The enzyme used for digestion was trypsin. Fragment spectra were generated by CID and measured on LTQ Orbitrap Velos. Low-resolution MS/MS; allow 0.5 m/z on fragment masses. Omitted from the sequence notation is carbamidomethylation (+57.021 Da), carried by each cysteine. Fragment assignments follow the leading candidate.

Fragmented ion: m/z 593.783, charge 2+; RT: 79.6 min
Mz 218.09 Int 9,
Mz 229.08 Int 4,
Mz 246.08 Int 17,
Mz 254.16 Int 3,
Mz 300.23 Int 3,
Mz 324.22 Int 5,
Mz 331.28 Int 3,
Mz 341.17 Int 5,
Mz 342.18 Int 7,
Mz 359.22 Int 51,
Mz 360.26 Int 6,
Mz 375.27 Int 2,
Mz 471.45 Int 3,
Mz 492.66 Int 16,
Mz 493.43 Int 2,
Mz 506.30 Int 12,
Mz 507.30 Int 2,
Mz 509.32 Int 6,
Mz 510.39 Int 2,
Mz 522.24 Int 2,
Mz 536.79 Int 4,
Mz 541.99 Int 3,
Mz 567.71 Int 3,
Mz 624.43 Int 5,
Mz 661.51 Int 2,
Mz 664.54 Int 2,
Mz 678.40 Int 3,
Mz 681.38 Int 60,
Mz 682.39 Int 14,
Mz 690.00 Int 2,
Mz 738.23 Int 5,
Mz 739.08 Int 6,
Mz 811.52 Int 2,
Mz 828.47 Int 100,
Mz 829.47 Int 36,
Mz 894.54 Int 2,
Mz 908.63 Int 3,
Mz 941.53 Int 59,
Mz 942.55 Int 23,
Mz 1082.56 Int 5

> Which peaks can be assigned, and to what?
a2 at 218.09 | b2-NH3 at 229.08 | b2 at 246.08 | a3 at 331.28 | b3-NH3 at 342.18 | b3 at 359.22 | b3 13C at 360.26 | y8^2 at 471.45 | b4 at 506.30 | b4 13C at 507.30 | y4 at 509.32 | y4 13C at 510.39 | y9^2 at 536.79 | y5 at 624.43 | b6 at 678.40 | y6 at 681.38 | y6 13C at 682.39 | y7-NH3 at 811.52 | y7 at 828.47 | y7 13C at 829.47 | y8 at 941.53 | y8 13C at 942.55

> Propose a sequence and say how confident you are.
NMLFGDFTNK - near certain

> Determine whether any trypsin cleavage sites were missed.
Missed cleavages: none.